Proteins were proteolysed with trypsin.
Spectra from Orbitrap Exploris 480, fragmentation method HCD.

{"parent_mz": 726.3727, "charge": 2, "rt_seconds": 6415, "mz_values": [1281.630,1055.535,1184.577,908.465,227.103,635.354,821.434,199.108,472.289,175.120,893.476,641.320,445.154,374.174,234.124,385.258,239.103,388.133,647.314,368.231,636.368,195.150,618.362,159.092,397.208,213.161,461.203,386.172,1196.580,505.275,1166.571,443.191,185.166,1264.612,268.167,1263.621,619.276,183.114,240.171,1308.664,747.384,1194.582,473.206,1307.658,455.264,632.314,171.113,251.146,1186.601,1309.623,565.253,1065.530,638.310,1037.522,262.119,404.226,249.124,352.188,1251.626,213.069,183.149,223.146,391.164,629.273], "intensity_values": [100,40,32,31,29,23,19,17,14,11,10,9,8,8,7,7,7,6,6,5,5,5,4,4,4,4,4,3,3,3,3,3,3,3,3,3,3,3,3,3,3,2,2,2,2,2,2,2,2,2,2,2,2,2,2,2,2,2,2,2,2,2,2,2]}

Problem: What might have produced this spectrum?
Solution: [Carbamidomethyl]-IPEFSWYSPLR (0.85); or something else (0.15)

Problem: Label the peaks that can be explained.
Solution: y1 = 175.12; y3 = 385.26; y4 = 472.29; y5 = 635.35; y6 = 821.43; y7 = 908.47; y8 = 1055.54; y9 = 1184.58; y10 = 1281.63; y10(2+) = 641.32; b1 = 171.11; b2 = 268.17; b3 = 397.21; y3-NH3 = 368.23; y4-NH3 = 455.26; y8-H2O = 1037.52; y9-H2O = 1166.57; y10-H2O = 1263.62; y10-NH3 = 1264.61; y10-H2O(2+) = 632.31; a2 = 240.17; int(PE-CO) = 199.11; int(PE) = 227.10; int(PEF) = 374.17; int(PEFS) = 461.20; Imm-W = 159.09